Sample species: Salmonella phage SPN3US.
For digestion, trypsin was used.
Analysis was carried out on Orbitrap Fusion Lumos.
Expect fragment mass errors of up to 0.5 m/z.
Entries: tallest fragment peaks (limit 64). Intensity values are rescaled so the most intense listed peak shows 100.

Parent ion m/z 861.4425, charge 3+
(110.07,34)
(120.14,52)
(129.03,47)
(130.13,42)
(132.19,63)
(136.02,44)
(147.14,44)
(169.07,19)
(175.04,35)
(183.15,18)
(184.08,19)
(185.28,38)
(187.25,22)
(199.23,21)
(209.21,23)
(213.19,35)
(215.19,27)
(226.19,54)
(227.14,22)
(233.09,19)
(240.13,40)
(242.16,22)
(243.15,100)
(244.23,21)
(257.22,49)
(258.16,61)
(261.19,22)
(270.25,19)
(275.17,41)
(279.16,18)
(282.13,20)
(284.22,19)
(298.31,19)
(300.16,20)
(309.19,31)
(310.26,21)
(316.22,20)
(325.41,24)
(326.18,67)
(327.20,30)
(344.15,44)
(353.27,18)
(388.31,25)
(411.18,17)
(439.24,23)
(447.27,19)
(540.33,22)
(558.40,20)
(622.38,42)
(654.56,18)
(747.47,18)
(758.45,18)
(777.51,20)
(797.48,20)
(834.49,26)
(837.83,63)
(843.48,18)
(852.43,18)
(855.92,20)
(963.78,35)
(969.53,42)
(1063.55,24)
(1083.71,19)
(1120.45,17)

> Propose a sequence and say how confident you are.
NQTITVHDIRPFYYPDSFIQK
Certainty: high, 99%
Also possible: -

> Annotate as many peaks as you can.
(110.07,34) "imm H"
(120.14,52) "imm F"
(129.03,47) "y1-H2O"
(130.13,42) "none"
(132.19,63) "none"
(136.02,44) "imm Y"
(147.14,44) "y1"
(169.07,19) "none"
(175.04,35) "none"
(183.15,18) "none"
(184.08,19) "none"
(185.28,38) "none"
(187.25,22) "none"
(199.23,21) "none"
(209.21,23) "none"
(213.19,35) "none"
(215.19,27) "a2"
(226.19,54) "none"
(227.14,22) "none"
(233.09,19) "none"
(240.13,40) "none"
(242.16,22) "none"
(243.15,100) "b2"
(244.23,21) "none"
(257.22,49) "y2-H2O"
(258.16,61) "none"
(261.19,22) "none"
(270.25,19) "none"
(275.17,41) "y2"
(279.16,18) "none"
(282.13,20) "none"
(284.22,19) "none"
(298.31,19) "none"
(300.16,20) "none"
(309.19,31) "none"
(310.26,21) "none"
(316.22,20) "a3"
(325.41,24) "none"
(326.18,67) "b3-H2O"
(327.20,30) "none"
(344.15,44) "b3"
(353.27,18) "none"
(388.31,25) "y3"
(411.18,17) "none"
(439.24,23) "b4-H2O"
(447.27,19) "none"
(540.33,22) "b5-H2O"
(558.40,20) "b5"
(622.38,42) "y5"
(654.56,18) "y10++ or b16+++"
(747.47,18) "none"
(758.45,18) "none"
(777.51,20) "none"
(797.48,20) "none"
(834.49,26) "y7"
(837.83,63) "y13++"
(843.48,18) "none"
(852.43,18) "none"
(855.92,20) "none"
(963.78,35) "y15++"
(969.53,42) "none"
(1063.55,24) "y17++"
(1083.71,19) "none"
(1120.45,17) "y18++"

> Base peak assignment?
The peak at m/z 243.15 belongs to b2, i.e. the first 2 residues (NQ), charge 1+.

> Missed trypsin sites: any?
Count: 0.